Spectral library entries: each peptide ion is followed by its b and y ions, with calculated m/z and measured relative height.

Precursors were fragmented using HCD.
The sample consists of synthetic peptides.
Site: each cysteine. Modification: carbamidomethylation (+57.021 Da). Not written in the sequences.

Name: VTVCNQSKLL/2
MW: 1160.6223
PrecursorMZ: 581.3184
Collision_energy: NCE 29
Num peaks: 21
132.102 22 y1
201.123 75 b2
245.186 44 y2
300.192 11 b3
373.281 15 y3
431.726 12 y7^2+
459.229 21 b8^2+
460.222 5 b4
460.313 16 y4
481.260 21 y8^2+
515.771 16 b9^2+
531.784 8 y9^2+
574.265 5 b5
588.372 9 y5
702.414 35 y6
789.356 22 b7
862.445 100 y7
917.451 34 b8
961.514 92 y8
1030.535 20 b9
1062.561 37 y9

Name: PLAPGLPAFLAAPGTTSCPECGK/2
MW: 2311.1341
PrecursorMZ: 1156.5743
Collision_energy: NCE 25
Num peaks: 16
147.113 6 y1
211.144 12 b2
282.181 21 b3
436.255 12 b5
549.340 100 b6
590.260 13 y5
750.291 7 y6
977.582 10 b10
1015.987 88 y20^2+
1048.619 11 b11
1051.506 30 y21^2+
1119.656 28 b12
1193.493 88 y11
1264.530 38 y12
1335.567 22 y13
1763.809 43 y17

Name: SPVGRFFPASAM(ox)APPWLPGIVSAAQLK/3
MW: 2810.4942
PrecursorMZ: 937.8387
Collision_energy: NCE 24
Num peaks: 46
147.113 1 y1
185.092 1 b2
260.197 1 y2
284.160 1 b3
388.255 1 y3
459.293 1 y4
480.259 1 b9^2+
492.298 11 y10^2+
497.283 1 b5
523.775 1 b10^2+
530.330 1 y5
548.840 2 y11^2+
559.293 5 b11^2+
617.362 3 y6
632.811 16 b12^2+
644.352 1 b6
668.329 20 b13^2+
690.406 1 y13^2+
716.430 3 y7
716.856 9 b14^2+
738.932 100 y14^2+
765.382 1 b15^2+
774.451 6 y15^2+
791.420 9 b7
829.514 1 y8
847.969 1 y16^2+
858.422 10 b16^2+
883.487 2 y17^2+
888.473 1 b8
914.964 23 b17^2+
959.510 2 b9
963.490 1 b18^2+
983.588 40 y10
1011.048 2 y20^2+
1046.542 2 b10
1048.543 1 b20^2+
1096.672 5 y11
1098.077 1 b21^2+
1117.579 2 b11
1264.614 3 b12
1282.752 1 y12
1335.651 24 b13
1379.805 7 y13
1476.857 10 y14
1547.894 1 y15
1828.920 1 b17

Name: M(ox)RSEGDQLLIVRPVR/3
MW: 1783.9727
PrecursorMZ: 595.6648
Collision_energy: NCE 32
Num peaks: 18
175.119 68 y1
370.250 7 y6^2+
371.240 13 y3
410.666 13 b7^2+
426.793 7 y7^2+
483.335 6 y8^2+
520.218 6 b4
547.364 100 y9^2+
626.410 7 y5
633.388 32 y11^2+
692.267 29 b6
697.909 18 y12^2+
707.877 6 b12^2+
741.425 51 y13^2+
805.938 14 b14^2+
820.325 21 b7
933.409 15 b8
1046.494 12 b9

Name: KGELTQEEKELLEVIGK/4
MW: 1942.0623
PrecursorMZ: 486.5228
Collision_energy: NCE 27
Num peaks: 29
147.113 17 y1
159.113 2 y3^2+
186.124 8 b2
204.134 68 y2
208.647 8 y4^2+
265.153 3 b5^2+
315.166 8 b3
317.218 54 y3
329.182 3 b6^2+
329.710 6 y6^2+
416.287 51 y4
428.250 31 b4
514.821 4 y9^2+
529.298 14 b5
545.329 73 y5
579.342 11 y10^2+
586.793 42 b10^2+
643.335 100 b11^2+
657.357 12 b6
658.413 8 y6
699.877 45 b12^2+
707.893 7 y12^2+
764.399 22 b13^2+
771.497 4 y7
786.399 6 b7
813.933 5 b14^2+
900.540 4 y8
915.442 13 b8
1043.537 3 b9

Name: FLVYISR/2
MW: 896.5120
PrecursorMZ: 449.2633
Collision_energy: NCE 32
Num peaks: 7
175.119 15 y1
261.160 41 b2
360.228 2 b3
375.235 14 y3
538.298 55 y4
637.367 100 y5
750.451 15 y6

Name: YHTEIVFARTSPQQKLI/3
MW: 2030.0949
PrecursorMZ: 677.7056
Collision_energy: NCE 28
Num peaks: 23
132.102 2 y1
245.186 14 y2
301.130 100 b2
373.281 9 y3
402.177 10 b3
481.243 1 b8^2+
501.340 2 y4
531.220 5 b4
559.293 3 b9^2+
609.817 2 b10^2+
644.304 12 b5
653.333 12 b11^2+
694.406 7 y12^2+
726.451 4 y6
743.372 7 b6
750.948 8 y13^2+
765.889 18 b13^2+
815.470 14 y14^2+
829.918 23 b14^2+
865.994 68 y15^2+
893.965 10 b15^2+
1288.737 1 y11
1305.659 1 b11

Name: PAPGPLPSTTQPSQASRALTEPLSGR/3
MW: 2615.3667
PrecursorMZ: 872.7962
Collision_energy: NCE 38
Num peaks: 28
169.097 13 b2
175.119 12 y1
232.140 3 y2
266.150 1 b3
319.172 3 y3
323.171 4 b4
432.257 1 y4
529.309 43 y5
533.308 1 b6
629.349 2 y12^2+
658.352 4 y6
693.378 1 y13^2+
736.894 2 y14^2+
759.400 5 y7
785.421 29 y15^2+
849.450 6 y16^2+
872.484 4 y8
899.974 10 y17^2+
929.495 1 b19^2+
943.521 8 y9
950.498 10 y18^2+
994.014 16 y19^2+
1042.540 100 y20^2+
1099.082 6 y21^2+
1147.609 6 y22^2+
1176.119 9 y23^2+
1186.654 1 y11
1224.646 4 y24^2+

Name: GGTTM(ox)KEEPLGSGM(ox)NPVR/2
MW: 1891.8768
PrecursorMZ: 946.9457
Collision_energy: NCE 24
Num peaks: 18
175.119 16 y1
371.240 15 y3
464.181 12 b5
592.276 17 b6
689.340 11 y6
715.359 9 y13^2+
721.319 22 b7
776.372 16 y7
833.393 26 y8
839.400 12 y15^2+
850.361 94 b8
1043.530 100 y10
1060.498 19 b10
1117.519 10 b11
1172.573 37 y11
1301.615 43 y12
1429.710 16 y13
1718.772 13 b17

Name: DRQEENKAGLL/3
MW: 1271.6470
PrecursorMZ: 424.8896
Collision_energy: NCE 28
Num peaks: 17
132.102 100 y1
245.186 5 y2
265.122 3 b4^2+
272.135 15 b2
400.194 23 b3
450.712 14 b7^2+
486.231 6 b8^2+
501.340 11 y5
514.741 50 b9^2+
529.237 48 b4
571.283 22 b10^2+
615.382 26 y6
658.279 21 b5
744.425 2 y7
772.322 23 b6
900.417 7 b7
971.454 2 b8

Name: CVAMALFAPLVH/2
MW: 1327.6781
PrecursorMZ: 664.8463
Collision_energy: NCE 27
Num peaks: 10
156.077 43 y1
260.106 73 b2
331.143 80 b3
465.282 73 y4
536.319 52 y5
683.388 67 y6
796.472 57 y7
867.509 80 y8
998.549 42 y9
1069.586 100 y10

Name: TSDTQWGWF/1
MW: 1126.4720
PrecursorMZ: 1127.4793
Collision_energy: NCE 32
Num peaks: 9
189.087 60 b2
304.114 100 b3
352.166 64 y2
405.162 99 b4
533.220 73 b5
595.266 15 y4
719.299 51 b6
776.321 71 b7
962.400 19 b8

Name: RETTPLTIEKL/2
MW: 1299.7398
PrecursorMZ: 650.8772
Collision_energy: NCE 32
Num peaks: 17
260.197 37 y2
286.151 1 b2
293.153 4 b5^2+
349.695 2 b6^2+
387.199 2 b3
389.239 13 y3
400.219 13 b7^2+
456.761 1 b8^2+
488.246 11 b4
502.324 5 y4
521.282 2 b9^2+
603.371 4 y5
698.383 22 b6
799.431 51 b7
813.508 3 y7
912.515 46 b8
1041.557 100 b9

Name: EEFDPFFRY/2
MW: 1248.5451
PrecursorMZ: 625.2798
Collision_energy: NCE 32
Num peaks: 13
182.081 2 y1
259.092 13 b2
338.182 5 y2
365.190 19 y5^2+
406.161 1 b3
422.703 1 y6^2+
485.251 9 y3
521.188 1 b4
632.319 13 y4
729.372 100 y5
844.399 11 y6
991.467 12 y7
1120.510 1 y8